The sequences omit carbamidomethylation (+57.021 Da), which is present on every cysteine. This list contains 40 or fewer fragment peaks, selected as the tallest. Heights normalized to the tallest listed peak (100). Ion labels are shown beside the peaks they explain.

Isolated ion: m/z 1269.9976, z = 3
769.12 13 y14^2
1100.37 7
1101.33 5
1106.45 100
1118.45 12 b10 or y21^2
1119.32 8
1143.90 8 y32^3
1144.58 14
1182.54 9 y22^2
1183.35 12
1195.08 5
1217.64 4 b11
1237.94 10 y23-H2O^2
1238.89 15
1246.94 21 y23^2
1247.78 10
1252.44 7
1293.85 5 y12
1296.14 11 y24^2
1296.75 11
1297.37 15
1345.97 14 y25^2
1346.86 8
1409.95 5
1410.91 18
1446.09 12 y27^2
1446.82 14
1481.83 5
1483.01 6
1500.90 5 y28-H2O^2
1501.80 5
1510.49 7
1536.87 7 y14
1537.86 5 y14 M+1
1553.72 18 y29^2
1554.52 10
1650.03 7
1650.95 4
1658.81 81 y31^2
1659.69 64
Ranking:
  DYTLPLSQAEVVQEGNDVTLVGWGTQVHVLLEVAK - 0.90
Mods: none
Molecular formula: C171H271N43O55
Mass error: -0.6 ppm
Matched intensity: 39%
Backbone bonds with an ion: 10 of 34
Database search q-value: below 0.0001
Precursor neutral mass: 3806.971 Da
Stretches of unproven order: D1-T3, P5-L6, S7-Q8, A9-E10, E14-V21, G22-W23, G24-K35

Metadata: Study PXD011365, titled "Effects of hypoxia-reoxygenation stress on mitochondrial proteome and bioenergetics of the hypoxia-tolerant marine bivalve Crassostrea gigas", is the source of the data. organism=Magallana gigas. Recorded for this sample: material: gill mitochondria; extract: phosphoprotein-enriched mitochondrial proteins. enzyme=trypsin. Fragments were measured at unit resolution, so match them within 0.5 m/z.